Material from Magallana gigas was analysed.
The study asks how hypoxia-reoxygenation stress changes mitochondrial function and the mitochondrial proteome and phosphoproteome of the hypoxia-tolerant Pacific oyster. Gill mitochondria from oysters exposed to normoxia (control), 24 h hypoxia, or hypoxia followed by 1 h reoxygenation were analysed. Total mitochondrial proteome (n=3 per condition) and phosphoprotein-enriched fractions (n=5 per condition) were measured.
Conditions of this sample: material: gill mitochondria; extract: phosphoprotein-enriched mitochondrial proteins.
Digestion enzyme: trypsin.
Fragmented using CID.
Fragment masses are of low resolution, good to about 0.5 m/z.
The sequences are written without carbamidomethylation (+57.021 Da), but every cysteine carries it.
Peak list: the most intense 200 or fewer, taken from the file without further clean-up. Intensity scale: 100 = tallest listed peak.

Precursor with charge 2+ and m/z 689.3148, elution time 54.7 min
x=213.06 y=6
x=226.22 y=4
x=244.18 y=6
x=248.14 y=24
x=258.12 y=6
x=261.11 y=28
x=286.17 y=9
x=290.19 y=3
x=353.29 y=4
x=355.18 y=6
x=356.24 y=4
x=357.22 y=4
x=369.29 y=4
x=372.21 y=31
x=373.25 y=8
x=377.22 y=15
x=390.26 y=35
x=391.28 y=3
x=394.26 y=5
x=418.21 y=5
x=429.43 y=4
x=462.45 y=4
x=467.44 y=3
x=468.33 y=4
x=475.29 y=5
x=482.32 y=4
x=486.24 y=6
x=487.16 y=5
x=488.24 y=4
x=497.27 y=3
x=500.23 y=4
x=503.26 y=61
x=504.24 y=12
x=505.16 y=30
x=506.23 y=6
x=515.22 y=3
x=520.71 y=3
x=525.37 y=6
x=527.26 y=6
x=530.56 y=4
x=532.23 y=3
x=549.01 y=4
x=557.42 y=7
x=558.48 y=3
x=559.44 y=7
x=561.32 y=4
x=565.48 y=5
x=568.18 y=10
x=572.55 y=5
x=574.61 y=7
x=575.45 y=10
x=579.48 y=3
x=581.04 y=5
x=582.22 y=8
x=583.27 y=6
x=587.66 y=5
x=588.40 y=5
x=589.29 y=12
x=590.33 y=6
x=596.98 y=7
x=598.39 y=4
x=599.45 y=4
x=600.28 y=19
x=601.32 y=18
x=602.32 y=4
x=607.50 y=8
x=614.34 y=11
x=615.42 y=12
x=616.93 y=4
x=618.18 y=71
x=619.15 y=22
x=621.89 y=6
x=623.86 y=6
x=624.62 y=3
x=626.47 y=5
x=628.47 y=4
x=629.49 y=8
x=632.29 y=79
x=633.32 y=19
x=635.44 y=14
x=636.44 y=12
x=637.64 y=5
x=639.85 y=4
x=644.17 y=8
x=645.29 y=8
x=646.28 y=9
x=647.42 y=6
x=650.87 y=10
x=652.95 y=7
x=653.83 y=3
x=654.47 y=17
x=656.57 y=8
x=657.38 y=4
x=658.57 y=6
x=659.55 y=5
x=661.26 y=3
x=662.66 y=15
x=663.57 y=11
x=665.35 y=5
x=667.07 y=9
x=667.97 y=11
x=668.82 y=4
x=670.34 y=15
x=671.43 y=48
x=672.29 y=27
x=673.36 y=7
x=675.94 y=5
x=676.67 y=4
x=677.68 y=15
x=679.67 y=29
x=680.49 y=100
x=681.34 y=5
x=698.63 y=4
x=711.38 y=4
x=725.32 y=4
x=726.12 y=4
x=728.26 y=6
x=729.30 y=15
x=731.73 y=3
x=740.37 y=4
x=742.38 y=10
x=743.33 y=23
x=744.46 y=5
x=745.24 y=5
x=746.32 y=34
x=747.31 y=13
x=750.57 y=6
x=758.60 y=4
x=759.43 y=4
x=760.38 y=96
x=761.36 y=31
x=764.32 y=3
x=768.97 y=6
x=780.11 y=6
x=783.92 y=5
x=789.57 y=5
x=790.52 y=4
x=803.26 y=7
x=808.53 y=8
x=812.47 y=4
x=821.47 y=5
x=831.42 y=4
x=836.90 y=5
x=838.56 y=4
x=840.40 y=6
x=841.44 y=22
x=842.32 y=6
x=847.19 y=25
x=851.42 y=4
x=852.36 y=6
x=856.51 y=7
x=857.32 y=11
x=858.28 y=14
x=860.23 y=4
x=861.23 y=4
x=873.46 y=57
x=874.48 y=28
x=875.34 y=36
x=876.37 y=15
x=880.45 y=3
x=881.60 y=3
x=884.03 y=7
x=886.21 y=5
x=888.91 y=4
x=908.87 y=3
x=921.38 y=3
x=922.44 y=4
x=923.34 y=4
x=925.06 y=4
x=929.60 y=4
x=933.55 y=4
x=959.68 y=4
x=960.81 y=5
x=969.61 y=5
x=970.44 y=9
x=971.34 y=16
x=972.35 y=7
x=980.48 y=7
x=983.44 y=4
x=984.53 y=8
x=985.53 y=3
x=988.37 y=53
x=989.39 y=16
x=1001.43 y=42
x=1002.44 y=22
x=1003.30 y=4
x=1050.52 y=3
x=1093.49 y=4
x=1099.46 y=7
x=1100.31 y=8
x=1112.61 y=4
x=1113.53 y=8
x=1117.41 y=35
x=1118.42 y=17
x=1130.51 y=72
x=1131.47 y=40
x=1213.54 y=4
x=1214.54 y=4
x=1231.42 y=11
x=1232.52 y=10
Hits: {"SCEQLQELENK": "90%"}
Mods: only the fixed ones; Mass error: -6.6 ppm; Matched intensity: 57%; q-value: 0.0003; Protein match: Mitochondria-eating protein C-terminal domain-containing protein (A0A8W8KMA0); Location: 431-441; Species: Magallana gigas; Precursor neutral mass: 1376.615 Da
Assignments: b2 at 248.14 | y2 at 261.11 | b3 at 377.22 | y3 at 390.26 | y3 13C at 391.28 | y4-NH3 at 486.24 | y4 at 503.26 | y4 13C at 504.24 | b4 at 505.16 | b4 13C at 506.23 | b5-H2O at 600.28 | y5-H2O at 614.34 | b5 at 618.18 | b5 13C at 619.15 | y5 at 632.29 | y5 13C at 633.32 | prec-H2O^2 at 680.49 | b6-H2O at 728.26 | b6-NH3 at 729.30 | y6-H2O at 742.38 | y6-NH3 at 743.33 | y6-NH3 13C at 744.46 | b6 at 746.32 | b6 13C at 747.31 | y6 at 760.38 | y6 13C at 761.36 | b7-H2O at 857.32 | b7-NH3 at 858.28 | y7 at 873.46 | y7 13C at 874.48 | b7 at 875.34 | b7 13C at 876.37 | b8-H2O at 970.44 | b8-NH3 at 971.34 | b8-NH3 13C at 972.35 | y8-NH3 at 984.53 | y8-NH3 13C at 985.53 | b8 at 988.37 | b8 13C at 989.39 | y8 at 1001.43 | y8 13C at 1002.44 | b9-H2O at 1099.46 | y9-NH3 at 1113.53 | b9 at 1117.41 | b9 13C at 1118.42 | y9 at 1130.51 | y9 13C at 1131.47 | b10-H2O at 1213.54 | b10 at 1231.42 | b10 13C at 1232.52